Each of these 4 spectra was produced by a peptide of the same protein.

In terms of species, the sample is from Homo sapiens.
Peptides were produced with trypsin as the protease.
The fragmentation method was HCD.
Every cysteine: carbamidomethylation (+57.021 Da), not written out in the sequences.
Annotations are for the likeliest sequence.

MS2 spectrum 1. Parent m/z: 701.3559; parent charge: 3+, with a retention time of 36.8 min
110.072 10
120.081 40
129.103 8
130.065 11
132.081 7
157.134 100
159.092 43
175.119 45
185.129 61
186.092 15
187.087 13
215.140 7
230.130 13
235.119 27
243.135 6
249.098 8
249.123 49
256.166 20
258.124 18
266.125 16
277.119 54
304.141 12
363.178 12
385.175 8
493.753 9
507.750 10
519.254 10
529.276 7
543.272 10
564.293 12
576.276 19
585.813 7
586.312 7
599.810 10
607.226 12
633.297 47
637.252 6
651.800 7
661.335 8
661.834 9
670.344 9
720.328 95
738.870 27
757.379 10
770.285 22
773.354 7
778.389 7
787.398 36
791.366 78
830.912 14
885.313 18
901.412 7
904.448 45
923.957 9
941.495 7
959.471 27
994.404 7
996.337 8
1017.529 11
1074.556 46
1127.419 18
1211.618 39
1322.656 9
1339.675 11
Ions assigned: y(1) (175.119), y(5) (519.254), y(6) (576.276), y(7) (633.297), y(8) (720.328), y(9) (791.366), y(10) (904.448), y(11) (1017.529), y(12) (1074.556), y(13) (1211.618), y(14) (1339.675), y(14) 2+ (670.344), y(15) 2+ (738.870), y(16) 2+ (787.398), y(17) 2+ (830.912), y(18) 2+ (923.957), y(19) 2+ (959.471), b(2) (185.129), b(3) (256.166), b(5) (529.276), b(10) 2+ (543.272), b(11) 2+ (599.810), y(9)-H2O (773.354), y(14)-NH3 (1322.656), y(14)-H2O 2+ (661.335), y(16)-H2O 2+ (778.389), a(2) (157.134), internal AW-CO (230.130), internal PH (235.119), internal AW (258.124), internal HQ (266.125), internal PHQ (363.178), imm(H) (110.072), imm(W) (159.092), y(14)-H2O 2+ isotope (661.834)
ID: AIAWSPHQHGLLASGGGTADR
Confidence: near certain

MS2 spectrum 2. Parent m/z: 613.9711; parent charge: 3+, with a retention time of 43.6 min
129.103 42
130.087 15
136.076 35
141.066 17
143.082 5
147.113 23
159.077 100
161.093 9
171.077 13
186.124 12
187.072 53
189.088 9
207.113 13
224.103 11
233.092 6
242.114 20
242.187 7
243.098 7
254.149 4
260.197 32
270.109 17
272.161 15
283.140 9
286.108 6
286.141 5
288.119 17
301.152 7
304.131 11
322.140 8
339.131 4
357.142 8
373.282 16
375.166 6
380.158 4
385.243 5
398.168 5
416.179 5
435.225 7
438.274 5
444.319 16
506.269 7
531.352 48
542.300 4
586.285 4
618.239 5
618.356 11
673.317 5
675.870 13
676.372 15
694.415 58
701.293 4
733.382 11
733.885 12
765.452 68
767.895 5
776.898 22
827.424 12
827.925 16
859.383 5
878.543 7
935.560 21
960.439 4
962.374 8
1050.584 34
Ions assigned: y(1) (147.113), y(2) (260.197), y(3) (373.282), y(4) (444.319), y(5) (531.352), y(6) (694.415), y(7) (765.452), y(8) (878.543), y(9) (935.560), y(10) (1050.584), y(12) 2+ (618.356), y(13) 2+ (675.870), y(14) 2+ (733.382), y(15) 2+ (776.898), y(16) 2+ (827.424), b(2) (187.072), b(3) (288.119), b(10) (962.374), y(1)-H2O (129.103), y(1)-NH3 (130.087), y(2)-H2O (242.187), y(15)-H2O 2+ (767.895), b(3)-H2O (270.109), b(4)-H2O (357.142), a(2) (159.077), internal TS-CO (161.093), internal TS-H2O (171.077), internal GK (186.124), internal TS (189.088), internal SAL-H2O (254.149), internal SAL (272.161), internal DGL (286.141), internal N[Deamidated]GK (301.152), internal AYS-H2O (304.131), internal AYS (322.140), internal SALL (385.243), internal DN[Deamidated]GK (416.179), internal LAYS (435.225), imm(Y) (136.076), y(13) 2+ isotope (676.372), y(14) 2+ isotope (733.885), y(16) 2+ isotope (827.925)
ID: DATSDN[Deamidated]GKDGLAYSALLK
Confidence: near certain

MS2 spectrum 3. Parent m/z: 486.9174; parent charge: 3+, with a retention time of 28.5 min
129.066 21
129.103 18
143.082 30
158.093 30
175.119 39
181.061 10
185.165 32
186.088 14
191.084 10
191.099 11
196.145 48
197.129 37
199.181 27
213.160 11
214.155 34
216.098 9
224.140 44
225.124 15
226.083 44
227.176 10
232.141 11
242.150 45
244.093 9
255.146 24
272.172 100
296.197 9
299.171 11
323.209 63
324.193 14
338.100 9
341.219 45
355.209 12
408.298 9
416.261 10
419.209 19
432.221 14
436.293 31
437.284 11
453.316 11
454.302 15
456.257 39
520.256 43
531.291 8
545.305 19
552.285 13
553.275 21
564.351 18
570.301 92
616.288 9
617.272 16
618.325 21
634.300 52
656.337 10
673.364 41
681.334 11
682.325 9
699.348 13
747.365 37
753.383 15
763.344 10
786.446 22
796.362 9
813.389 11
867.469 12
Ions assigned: y(1) (175.119), y(2) (272.172), y(3) (419.209), y(4) (520.256), y(5) (634.300), y(6) (763.344), b(2) (242.150), b(3) (341.219), b(4) (454.302), y(1)-NH3 (158.093), y(2)-NH3 (255.146), y(3)-CH4SO (355.209), y(4)-CH4SO (456.257), y(5)-CH4SO (570.301), y(5)-H2O (616.288), y(5)-NH3 (617.272), y(6)-CH4SO (699.348), y(7)-CH4SO (813.389), b(2)-H2O (224.140), b(2)-NH3 (225.124), b(3)-H2O (323.209), b(3)-NH3 (324.193), b(4)-H2O (436.293), b(5)-H2O (564.351), a(2) (214.155), internal IV-CO (185.165), internal IV (213.160), internal NT (216.098), internal NE-H2O (226.083), internal NE (244.093)
ID: QIVIQNENTM[Oxidation]PR
Confidence: near certain

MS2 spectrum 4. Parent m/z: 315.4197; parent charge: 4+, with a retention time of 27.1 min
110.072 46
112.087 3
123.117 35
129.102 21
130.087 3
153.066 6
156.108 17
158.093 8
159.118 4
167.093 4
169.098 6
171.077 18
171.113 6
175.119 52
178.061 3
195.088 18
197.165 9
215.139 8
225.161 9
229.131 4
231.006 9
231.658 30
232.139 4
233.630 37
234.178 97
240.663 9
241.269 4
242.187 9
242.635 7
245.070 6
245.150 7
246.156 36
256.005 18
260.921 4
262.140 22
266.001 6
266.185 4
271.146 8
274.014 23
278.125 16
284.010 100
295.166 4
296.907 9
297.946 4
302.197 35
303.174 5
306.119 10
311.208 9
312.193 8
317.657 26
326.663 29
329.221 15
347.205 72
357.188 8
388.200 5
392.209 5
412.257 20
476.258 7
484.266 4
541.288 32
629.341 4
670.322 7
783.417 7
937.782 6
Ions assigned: y(1) (175.119), y(2) (246.156), y(3) (347.205), y(4) (484.266), y(4) 2+ (242.635), y(5) (541.288), y(5) 2+ (271.146), y(6) (670.322), y(7) (783.417), y(7) 2+ (392.209), b(2) (242.187), b(3) (329.221), b(4) (476.258), b(7) 2+ (388.200), y(1)-NH3 (158.093), y(2)-NH3 (229.131), y(4)-H2O 2+ (233.630), y(5)-H2O 2+ (262.140), y(6)-H2O 2+ (326.663), b(2)-NH3 (225.161), b(3)-H2O (311.208), b(3)-NH3 (312.193), b(3)-H2O 2+ (156.108), b(4)-CH4SO (412.257), internal GH-CO (167.093), internal GH (195.088), imm(H) (110.072), imm(R-NH3) (112.087)
ID: KLSM[Oxidation]LEGHTAR
Confidence: near certain

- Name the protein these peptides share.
  Fizzy-related protein homolog (FZR1, Q9UM11).

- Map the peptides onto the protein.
  QIVIQNENTMPR (12-23), DATSDNGKDGLAYSALLK (79-96), KLSMLEGHTAR (263-273), AIAWSPHQHGLLASGGGTADR (360-380).

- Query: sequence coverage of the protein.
  Coverage = 62/496 residues = 12%.